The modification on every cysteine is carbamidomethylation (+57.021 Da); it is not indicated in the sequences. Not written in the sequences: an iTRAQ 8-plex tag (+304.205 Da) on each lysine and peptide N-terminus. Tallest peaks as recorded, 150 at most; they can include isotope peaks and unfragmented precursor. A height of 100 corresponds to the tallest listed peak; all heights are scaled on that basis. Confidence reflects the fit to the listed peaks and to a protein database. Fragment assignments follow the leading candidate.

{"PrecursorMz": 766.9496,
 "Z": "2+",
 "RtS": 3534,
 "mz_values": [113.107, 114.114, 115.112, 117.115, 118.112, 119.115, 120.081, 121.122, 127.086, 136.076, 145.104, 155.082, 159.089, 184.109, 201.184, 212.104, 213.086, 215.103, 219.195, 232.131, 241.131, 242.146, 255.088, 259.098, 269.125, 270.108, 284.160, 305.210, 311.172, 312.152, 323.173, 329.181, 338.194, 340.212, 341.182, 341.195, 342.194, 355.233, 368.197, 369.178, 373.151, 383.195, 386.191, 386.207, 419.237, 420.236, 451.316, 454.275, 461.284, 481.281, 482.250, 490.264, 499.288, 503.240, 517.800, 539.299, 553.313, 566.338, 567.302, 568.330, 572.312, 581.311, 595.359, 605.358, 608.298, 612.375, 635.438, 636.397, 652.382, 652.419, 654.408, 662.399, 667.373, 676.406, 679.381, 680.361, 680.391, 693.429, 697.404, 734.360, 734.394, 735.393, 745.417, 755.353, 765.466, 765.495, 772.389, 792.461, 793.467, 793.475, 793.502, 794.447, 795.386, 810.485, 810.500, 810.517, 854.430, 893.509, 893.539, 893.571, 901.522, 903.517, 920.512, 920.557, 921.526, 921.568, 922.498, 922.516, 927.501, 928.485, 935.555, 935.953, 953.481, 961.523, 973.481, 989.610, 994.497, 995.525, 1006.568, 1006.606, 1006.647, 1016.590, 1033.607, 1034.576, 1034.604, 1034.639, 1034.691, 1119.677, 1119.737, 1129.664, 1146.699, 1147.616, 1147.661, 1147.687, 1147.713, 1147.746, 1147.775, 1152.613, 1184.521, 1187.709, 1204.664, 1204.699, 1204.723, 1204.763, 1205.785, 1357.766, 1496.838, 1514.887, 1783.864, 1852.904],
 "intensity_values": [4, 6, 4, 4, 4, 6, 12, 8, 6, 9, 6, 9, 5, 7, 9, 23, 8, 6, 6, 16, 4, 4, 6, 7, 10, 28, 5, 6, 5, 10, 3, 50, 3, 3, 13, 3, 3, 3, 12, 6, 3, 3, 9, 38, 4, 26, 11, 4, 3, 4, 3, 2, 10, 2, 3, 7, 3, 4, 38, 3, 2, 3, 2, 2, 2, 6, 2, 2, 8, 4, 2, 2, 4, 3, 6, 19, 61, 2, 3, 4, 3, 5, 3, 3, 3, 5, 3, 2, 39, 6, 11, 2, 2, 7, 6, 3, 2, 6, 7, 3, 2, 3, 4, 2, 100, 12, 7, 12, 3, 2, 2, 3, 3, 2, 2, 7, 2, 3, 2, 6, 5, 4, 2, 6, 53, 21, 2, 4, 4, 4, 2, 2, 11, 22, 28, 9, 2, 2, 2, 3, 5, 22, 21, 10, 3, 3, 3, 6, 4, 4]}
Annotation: [(113.107, "tag reporter"), (114.114, "tag reporter"), (115.112, "tag reporter"), (117.115, "tag reporter"), (118.112, "tag reporter"), (119.115, "tag reporter"), (121.122, "tag reporter"), (127.086, "internal-GP-CO"), (155.082, "internal-GP"), (184.109, "internal-PN-CO"), (212.104, "internal-PN"), (215.103, "y2-NH3"), (232.131, "y2"), (269.125, "internal-GPN"), (305.210, "tag ion"), (311.172, "y3-H2O"), (312.152, "y3-NH3"), (329.181, "y3"), (355.233, "internal-LLQ"), (369.178, "y4-NH3"), (386.207, "y4"), (420.236, "b1"), (499.288, "y5"), (567.302, "b2"), (612.375, "y6"), (680.391, "b3"), (793.475, "b4"), (893.539, "a5"), (903.517, "b5-H2O"), (921.526, "b5"), (1016.590, "b6-H2O"), (1034.604, "b6"), (1147.713, "b7"), (1187.709, "b8-NH3"), (1204.723, "b8")]
Best hit: DFLLQLLGPNV
Chance of being right: 0.99
Theoretical neutral mass: 1531.8917 Da
Matched intensity: 48%
Backbone bonds with an ion: 9 of 10
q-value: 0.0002
Neutral mass: 1531.885 Da
Residues whose order the peaks leave open: N10-V11

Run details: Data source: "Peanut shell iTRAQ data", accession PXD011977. The sample was sourced from Arachis hypogaea. Recorded for this sample: run type: fraction series; material: shell; extract: high-pH reversed-phase peptide fraction; itraq channels: mixed treatment conditions. The enzyme used for digestion was trypsin. Spectra were acquired on TripleTOF 5600.